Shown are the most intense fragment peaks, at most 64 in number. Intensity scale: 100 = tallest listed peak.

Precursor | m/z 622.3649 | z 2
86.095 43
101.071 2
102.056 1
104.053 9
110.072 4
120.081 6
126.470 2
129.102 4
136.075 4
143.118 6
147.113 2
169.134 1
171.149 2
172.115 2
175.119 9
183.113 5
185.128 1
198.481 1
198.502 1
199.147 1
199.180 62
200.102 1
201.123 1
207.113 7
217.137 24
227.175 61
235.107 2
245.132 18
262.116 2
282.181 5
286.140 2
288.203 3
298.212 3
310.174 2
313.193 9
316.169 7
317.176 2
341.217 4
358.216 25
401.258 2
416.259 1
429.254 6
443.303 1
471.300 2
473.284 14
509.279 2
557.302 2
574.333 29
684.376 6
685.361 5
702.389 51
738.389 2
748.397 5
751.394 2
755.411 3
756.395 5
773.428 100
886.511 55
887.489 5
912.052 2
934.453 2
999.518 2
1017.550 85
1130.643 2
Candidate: LIMLAQTGQLR
How sure: 99%
Modifications: none | Theoretical neutral mass: 1242.7118 Da | Mass error: +2.7 ppm | Intensity explained: 87% | Source protein: Uncharacterized protein (SMACR_09066, A0A8S9A332) | Residues the ladder does not order: none
Peak identities:
86.095 43 immonium L/I
101.071 2 immonium Q
102.056 1 ?
104.053 9 immonium M
110.072 4 ?
120.081 6 ?
126.470 2 ?
129.102 4 ?
136.075 4 ?
143.118 6 ?
147.113 2 ?
169.134 1 ?
171.149 2 ?
172.115 2 ?
175.119 9 y1+
183.113 5 ?
185.128 1 int(LA)
198.481 1 ?
198.502 1 ?
199.147 1 ?
199.180 62 a2+
200.102 1 int(AQ)
201.123 1 ?
207.113 7 ?
217.137 24 int(IM-CO)
227.175 61 b2+
235.107 2 ?
245.132 18 int(IM)
262.116 2 ?
282.181 5 ?
286.140 2 ?
288.203 3 y2+
298.212 3 ?
310.174 2 ?
313.193 9 ?
316.169 7 int(MLA)
317.176 2 ?
341.217 4 ?
358.216 25 b3+
401.258 2 ?
416.259 1 y3+
429.254 6 int(IMLA)
443.303 1 a4+
471.300 2 b4+
473.284 14 y4+
509.279 2 y9++
557.302 2 y5-NH3+
574.333 29 y5+
684.376 6 y6-H2O+
685.361 5 y6-NH3+
702.389 51 y6+
738.389 2 ?
748.397 5 ?
751.394 2 ?
755.411 3 y7-H2O+
756.395 5 y7-NH3+
773.428 100 y7+
886.511 55 y8+
887.489 5 ?
912.052 2 ?
934.453 2 ?
999.518 2 ?
1017.550 85 y9+
1130.643 2 y10+

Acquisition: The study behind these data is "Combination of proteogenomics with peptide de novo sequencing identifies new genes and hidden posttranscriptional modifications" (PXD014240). Species of origin: Sordaria macrospora. Experimental condition: strain: R19027 (wild type); genotype: wild type; genome: PRJNA391581; material: mycelium; time: 7 days; medium: BMM liquid medium; method: trypsin digestion, pH 8. The proteins underwent trypsin digestion.